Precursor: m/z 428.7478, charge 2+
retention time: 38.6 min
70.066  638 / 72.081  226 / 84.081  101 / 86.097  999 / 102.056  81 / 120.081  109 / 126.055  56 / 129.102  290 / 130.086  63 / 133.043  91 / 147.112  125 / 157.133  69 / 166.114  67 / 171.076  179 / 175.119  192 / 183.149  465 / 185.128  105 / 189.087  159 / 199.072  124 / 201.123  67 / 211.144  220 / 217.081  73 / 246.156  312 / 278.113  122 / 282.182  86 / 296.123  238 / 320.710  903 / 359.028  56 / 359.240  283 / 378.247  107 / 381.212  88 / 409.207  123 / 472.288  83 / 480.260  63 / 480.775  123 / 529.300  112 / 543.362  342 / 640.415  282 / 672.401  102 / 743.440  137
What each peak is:
175.119 y1 +R
246.156 y2 +A
359.240 y3 +I
543.362 y5 +LA
640.415 y6 +P
320.710 y6++
217.081 b2 +ES
199.072 b2-H2O
296.123 b3-H2O
409.207 b4-H2O
102.056 a1
189.087 a2
157.133 LA-CO internal
183.149 PL-CO internal
185.128 LA internal
211.144 PL internal
282.182 PLA internal
70.066 immonium P
86.097 immonium L/I
Putative IDs:
#1 ESPLAIAR, secure
Chemical formula: C37H65N11O12
Matched intensity: 71%
Species: Nasonia vitripennis
Precursor neutral mass: 855.481 Da
Stretches of unproven order: E1-S2, L4-A5

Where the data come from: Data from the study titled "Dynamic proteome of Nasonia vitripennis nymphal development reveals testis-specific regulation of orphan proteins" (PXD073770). Biological source: Nasonia vitripennis. Proteins were digested with trypsin. MS instrument: Q Exactive HF.